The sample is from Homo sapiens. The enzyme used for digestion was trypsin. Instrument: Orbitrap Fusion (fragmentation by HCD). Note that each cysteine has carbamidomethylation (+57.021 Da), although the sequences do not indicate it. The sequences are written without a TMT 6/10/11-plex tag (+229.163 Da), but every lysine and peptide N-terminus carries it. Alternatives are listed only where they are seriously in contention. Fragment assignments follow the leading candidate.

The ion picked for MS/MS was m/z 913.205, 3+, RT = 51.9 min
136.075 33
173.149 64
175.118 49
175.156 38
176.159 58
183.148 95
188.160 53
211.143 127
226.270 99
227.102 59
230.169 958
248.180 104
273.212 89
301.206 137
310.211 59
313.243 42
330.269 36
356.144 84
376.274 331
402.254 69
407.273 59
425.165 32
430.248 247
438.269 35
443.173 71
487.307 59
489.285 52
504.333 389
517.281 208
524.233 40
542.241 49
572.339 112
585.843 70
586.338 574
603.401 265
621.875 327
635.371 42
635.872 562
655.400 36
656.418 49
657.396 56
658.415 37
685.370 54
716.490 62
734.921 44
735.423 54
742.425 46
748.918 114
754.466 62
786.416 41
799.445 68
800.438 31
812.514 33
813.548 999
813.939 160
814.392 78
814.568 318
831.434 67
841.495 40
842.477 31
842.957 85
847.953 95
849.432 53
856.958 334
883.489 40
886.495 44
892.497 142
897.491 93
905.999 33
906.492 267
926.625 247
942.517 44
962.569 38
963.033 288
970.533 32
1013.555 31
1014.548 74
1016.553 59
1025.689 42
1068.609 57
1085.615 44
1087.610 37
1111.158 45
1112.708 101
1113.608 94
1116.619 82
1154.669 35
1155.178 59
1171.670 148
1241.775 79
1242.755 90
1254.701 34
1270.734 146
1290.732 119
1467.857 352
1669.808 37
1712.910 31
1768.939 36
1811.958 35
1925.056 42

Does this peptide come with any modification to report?
No reportable modification.

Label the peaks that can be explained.
376.274 = y1 +K; 504.333 = y2 +Q; 603.401 = y3 +V; 716.490 = y4 +L; 407.273 = y5++ +P; 926.625 = y6 +L; 1025.689 = y7 +V; 1241.775 = y9 +ES; 1467.857 = y11 +PE; 1111.158 = y16++; 1154.669 = y17++ +S; 301.206 = b1 +A; 430.248 = b2 +E; 517.281 = b3 +S; 685.370 = b5 +PA; 1171.670 = b7 +EK; 586.338 = b7++; 1270.734 = b8 +V; 635.872 = b8++; 748.918 = b10++ +PE; 1712.910 = b12 +ES; 856.958 = b12++; 1811.958 = b13 +V; 906.492 = b13++; 1925.056 = b14 +L; 963.033 = b14++; 487.307 = y2-NH3; 847.953 = b12-H2O++; 897.491 = b13-H2O++; 273.212 = a1; 402.254 = a2; 489.285 = a3; 183.148 = internal LP-CO; 211.143 = internal LP; 227.102 = internal PE; 310.211 = internal VLP; 356.144 = internal PEE; 438.269 = internal PLVQ; 443.173 = internal PEES; 542.241 = internal PEESV; 655.400 = internal PAEK; 754.466 = internal PAEKV; 230.169 = tag ion; 1155.178 = y17++ isotope

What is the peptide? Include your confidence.
1. AESPAEKVPEESVLPLVQK, very high, 99%